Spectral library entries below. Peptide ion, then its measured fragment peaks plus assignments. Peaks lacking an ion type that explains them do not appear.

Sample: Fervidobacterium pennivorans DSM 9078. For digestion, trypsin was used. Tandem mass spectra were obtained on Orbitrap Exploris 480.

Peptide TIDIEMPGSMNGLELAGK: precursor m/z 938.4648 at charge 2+
129.102 13 y1-H2O
147.113 8 y1
187.144 42 a2
204.134 9 y2
215.139 23 b2
275.172 6 y3
330.166 54 b3
358.161 18 internal-DIE
388.257 7 y4
415.255 8 a4
443.253 11 b4
517.294 8 y5
554.287 8 b5-H2O
587.301 9 y12++
687.401 11 y7
801.446 7 y8
1076.542 9 y11
1156.575 9 y12-NH3
1173.594 100 y12
1304.630 17 y13
1433.684 12 y14
Confidence: 99%